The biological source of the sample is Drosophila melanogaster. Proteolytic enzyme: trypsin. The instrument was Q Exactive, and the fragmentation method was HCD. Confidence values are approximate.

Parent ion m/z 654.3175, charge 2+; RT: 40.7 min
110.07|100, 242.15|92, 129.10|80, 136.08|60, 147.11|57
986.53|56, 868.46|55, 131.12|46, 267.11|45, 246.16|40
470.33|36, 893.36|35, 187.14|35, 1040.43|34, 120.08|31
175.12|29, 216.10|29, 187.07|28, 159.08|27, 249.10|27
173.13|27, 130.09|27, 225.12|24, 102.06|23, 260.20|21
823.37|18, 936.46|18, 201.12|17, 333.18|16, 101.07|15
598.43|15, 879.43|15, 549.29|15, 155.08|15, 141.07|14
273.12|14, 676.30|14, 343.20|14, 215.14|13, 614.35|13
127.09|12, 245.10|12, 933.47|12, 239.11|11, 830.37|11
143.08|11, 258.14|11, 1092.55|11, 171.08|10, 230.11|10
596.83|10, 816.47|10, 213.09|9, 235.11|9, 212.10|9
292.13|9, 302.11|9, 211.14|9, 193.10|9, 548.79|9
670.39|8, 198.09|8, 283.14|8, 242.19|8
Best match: NTGVLFANDSNR (0.90)
Calculated monoisotopic mass: 1306.6266 Da | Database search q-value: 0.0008 | Residues the ladder does not order: N1-T2, A7-N11
Annotation:
immonium F: 120.08
y1: 175.12
b2: 216.10
y7: 823.37
y8: 936.46
b3: 273.12
y6: 676.30
y10: 1092.55
b2-H2O: 198.09